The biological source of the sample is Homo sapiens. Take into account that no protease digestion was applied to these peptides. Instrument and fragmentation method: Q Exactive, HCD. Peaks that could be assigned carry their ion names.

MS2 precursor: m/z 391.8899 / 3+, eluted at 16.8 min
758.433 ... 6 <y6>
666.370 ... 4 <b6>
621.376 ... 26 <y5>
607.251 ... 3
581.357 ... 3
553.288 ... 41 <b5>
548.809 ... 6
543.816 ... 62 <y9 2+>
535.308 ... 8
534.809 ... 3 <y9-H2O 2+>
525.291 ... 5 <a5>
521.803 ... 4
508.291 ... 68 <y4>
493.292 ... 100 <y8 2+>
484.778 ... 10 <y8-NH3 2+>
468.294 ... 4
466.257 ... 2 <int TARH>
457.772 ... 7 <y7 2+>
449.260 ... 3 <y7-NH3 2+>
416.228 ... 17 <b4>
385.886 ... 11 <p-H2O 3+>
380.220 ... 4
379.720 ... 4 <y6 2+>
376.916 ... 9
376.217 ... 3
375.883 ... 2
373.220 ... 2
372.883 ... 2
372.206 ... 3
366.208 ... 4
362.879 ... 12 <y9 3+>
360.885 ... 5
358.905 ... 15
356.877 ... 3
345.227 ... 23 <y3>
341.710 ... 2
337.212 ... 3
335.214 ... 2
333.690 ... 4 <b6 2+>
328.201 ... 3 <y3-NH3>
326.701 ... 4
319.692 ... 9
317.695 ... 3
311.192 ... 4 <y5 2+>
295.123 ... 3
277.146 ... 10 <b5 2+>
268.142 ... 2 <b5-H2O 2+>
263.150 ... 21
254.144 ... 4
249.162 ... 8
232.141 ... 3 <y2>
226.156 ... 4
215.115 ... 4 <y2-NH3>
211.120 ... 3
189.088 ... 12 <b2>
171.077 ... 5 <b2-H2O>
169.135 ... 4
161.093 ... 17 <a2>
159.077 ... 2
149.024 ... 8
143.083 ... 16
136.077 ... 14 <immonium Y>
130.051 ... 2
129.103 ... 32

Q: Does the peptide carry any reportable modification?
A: No.

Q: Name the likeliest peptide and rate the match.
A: STARHLYLRG
Posterior probability: 99%